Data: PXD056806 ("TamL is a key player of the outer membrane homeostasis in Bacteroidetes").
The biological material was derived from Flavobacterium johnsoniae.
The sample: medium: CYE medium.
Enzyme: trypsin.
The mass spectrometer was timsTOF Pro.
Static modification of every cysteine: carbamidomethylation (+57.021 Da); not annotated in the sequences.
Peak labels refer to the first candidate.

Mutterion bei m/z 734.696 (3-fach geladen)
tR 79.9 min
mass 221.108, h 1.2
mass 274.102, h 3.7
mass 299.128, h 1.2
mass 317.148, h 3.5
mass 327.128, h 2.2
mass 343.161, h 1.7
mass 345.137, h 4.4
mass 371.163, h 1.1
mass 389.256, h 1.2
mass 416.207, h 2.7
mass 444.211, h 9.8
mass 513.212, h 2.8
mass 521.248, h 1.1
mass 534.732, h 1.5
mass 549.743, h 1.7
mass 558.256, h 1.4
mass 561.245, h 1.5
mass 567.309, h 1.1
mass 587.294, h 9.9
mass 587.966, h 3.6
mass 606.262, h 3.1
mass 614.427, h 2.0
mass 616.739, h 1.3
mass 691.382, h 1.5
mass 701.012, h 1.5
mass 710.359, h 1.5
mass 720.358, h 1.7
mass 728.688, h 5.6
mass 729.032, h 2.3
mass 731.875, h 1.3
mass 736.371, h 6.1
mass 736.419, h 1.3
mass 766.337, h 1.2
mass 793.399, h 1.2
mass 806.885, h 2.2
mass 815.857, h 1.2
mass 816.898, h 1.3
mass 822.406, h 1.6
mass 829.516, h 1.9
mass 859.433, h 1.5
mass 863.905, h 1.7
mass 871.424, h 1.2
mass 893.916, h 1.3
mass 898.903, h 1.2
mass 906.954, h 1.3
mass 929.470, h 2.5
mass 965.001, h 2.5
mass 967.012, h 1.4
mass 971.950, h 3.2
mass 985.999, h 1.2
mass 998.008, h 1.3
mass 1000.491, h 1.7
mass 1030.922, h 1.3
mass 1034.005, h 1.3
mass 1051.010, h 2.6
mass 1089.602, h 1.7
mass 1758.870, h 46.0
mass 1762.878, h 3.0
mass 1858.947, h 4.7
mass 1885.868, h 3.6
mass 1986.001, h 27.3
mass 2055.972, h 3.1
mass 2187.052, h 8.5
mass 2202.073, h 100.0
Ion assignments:
274.102  b3
317.148  a4
327.128  b4-H2O
343.161  int(DGAV)
345.137  b4
444.211  b5
614.427  y6
691.382  y13²⁺
701.012  y20³⁺
728.688  parent-H2O³⁺
729.032  parent-NH3³⁺
822.406  y15-H2O²⁺
829.516  y8
871.424  y16-NH3²⁺
929.470  y17²⁺
965.001  y18²⁺
1051.010  y20²⁺
1089.602  y10-NH3
1758.870  y16
1885.868  b18
1986.001  y19
2055.972  b20
2202.073  parent
Best hit: TDGAVPEIFGANYNTLLAGIK with a calcium ion in place of two protons (+37.947 Da) (unlocalised)
Certainty: good
Neutral mass: 2201.066 Da